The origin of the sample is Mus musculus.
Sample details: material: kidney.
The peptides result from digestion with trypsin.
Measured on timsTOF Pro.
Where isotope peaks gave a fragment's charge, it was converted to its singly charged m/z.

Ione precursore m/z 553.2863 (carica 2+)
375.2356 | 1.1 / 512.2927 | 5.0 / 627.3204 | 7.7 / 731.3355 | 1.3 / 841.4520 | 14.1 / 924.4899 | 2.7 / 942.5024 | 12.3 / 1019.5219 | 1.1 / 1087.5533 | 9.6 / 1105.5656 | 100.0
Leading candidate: YTK(+86.04)DHTVR
Confidence: high, 90%
PTMs: hydroxyisobutyrylation on K3
Elemental formula: C48H76N14O16
Theoretical neutral mass: 1104.5564 Da
Precursor error: +1.5 ppm
Matched intensity: 93%
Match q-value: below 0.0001
Source protein: Transcription intermediary factor 1-beta (Trim28, Q62318)
Location: 187-194
Fragment assignments:
mz,ion
375.2356,y3+
512.2927,y4+
627.3204,y5+
731.3355,b5+
841.4520,y6+
924.4899,y7-H2O+
942.5024,y7+
1105.5656,precursor+